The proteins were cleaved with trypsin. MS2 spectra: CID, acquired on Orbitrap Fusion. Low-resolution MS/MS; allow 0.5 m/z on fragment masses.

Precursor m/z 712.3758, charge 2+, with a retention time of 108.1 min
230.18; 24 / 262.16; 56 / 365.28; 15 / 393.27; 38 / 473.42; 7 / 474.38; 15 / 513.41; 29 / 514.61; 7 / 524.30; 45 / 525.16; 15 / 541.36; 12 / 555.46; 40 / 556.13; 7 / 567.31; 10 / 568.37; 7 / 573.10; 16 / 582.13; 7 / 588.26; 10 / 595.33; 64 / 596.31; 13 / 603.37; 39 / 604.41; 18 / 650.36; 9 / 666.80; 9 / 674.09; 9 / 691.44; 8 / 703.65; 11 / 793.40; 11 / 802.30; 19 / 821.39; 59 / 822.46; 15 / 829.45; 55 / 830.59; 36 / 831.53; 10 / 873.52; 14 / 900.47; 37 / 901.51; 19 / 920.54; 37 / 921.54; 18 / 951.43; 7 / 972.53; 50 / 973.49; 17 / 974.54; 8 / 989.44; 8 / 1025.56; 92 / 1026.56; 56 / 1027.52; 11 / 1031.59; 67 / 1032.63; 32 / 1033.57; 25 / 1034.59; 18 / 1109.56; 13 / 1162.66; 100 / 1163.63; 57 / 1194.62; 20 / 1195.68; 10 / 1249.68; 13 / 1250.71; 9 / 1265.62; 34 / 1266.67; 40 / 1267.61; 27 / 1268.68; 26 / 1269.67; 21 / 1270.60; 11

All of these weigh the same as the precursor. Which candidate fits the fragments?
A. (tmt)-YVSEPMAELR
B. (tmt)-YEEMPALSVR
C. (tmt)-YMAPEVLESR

Best fit: C

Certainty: 99%
Peak annotations:
262.16  y2
365.28  a1
393.27  b1
524.30  b2
525.16  b2 isotope
567.31  a3
595.33  b3
596.31  b3 isotope
603.37  y5
604.41  y5 isotope
703.65  precursor-H2O++
793.40  a5
821.39  b5
822.46  b5 isotope
829.45  y7
830.59  y7 isotope
900.47  y8
901.51  y8 isotope
920.54  b6
921.54  b6 isotope
1031.59  y9
1032.63  y9 isotope
1162.66  b8
1163.63  b8 isotope
1249.68  b9
1250.71  b9 isotope